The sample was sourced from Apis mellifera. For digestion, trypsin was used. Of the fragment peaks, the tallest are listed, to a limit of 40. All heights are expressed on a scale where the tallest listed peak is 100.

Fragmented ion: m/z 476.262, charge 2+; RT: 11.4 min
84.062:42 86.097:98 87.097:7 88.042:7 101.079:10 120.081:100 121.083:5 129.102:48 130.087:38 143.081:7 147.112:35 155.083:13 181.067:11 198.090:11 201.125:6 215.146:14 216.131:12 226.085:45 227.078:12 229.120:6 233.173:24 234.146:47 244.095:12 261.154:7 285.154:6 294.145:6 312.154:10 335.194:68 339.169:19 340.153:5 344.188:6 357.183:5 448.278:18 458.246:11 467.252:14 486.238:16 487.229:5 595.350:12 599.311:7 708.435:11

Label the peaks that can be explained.
m/z 86.097: imm(L/I)
m/z 88.042: imm(D)
m/z 120.081: imm(F)
m/z 121.083: imm(F) iso1
m/z 129.102: y1-H2O
m/z 130.087: y1-NH3
m/z 147.112: y1
m/z 201.125: int(DL-CO)
m/z 216.131: y2-H2O
m/z 226.085: b2-H2O
m/z 229.120: int(DL)
m/z 234.146: y2
m/z 244.095: b2
m/z 335.194: y3
m/z 339.169: b3-H2O
m/z 340.153: b3-NH3
m/z 357.183: b3
m/z 448.278: y4
m/z 467.252: prec-H2O^2+
m/z 486.238: b4-H2O
m/z 487.229: b4-NH3
m/z 595.350: y5
m/z 708.435: y6

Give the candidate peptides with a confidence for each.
{"QDLFITSK": 0.99}

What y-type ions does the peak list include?
y1, y2, y3, y4, y5 and y6.

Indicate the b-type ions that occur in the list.
b2 and b3.